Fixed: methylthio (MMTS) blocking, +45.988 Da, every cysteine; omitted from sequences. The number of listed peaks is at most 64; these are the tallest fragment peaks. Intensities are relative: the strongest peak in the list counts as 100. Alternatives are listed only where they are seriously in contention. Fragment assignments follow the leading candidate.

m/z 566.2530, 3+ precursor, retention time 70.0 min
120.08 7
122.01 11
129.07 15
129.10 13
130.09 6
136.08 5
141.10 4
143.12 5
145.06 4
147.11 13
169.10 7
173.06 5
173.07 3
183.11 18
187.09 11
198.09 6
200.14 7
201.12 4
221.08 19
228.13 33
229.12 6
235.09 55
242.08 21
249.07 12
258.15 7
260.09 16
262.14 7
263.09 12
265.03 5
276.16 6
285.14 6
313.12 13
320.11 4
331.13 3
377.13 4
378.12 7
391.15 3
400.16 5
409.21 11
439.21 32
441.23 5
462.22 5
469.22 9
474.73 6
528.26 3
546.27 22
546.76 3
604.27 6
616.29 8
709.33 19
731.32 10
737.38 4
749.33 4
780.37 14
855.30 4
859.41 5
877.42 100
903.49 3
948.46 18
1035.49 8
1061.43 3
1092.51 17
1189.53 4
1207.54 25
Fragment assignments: immonium F 120.08, b2 129.07, y1-18 129.10, y1-17 130.09, immonium Y 136.08, int AP-28 141.10, int GS 145.06, y1 147.11, int AP 169.10, int DG 173.06, a3 200.14, int LD-28 201.12, int VC-28 221.08, b3 228.13, int LD 229.12, int CL-28 235.09, int DGS-18 242.08, int VC 249.07, int DGS 260.09, y2 262.14, int CL 263.09, int HF 285.14, int AVC 320.11, int DGSA 331.13, b4 377.13, int CLD 378.12, int HFD 400.16, y3 409.21, y7^2 439.21, int PAYH 469.22, y8^2 474.73, y4-18 528.26, y4 546.27, y10^2 546.76, y11^2 604.27, int PAYHF 616.29, y5 709.33, int PAYHFD 731.32, y6 780.37, y7-18 859.41, y7 877.42, y8 948.46, y9 1035.49, y10 1092.51, y11-18 1189.53, y11 1207.54
Candidate: GAVCLDGSAPAYHFDK
Chance of being right: 0.99
Elemental formula: C74H109N19O23S2; Error: -0.8 ppm; Backbone bonds with an ion: 14 of 15; Neutral mass: 1695.737 Da

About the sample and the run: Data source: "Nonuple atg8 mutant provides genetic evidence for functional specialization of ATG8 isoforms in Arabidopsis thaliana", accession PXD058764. Species sampled: Arabidopsis thaliana. Experimental condition: strain: Col-0; material: seedlings, 7-day-old; extract: streptavidin pull-down of biotinylated proteins, on-bead trypsin digest. The protease here was trypsin. Setup: Orbitrap Exploris 480, HCD.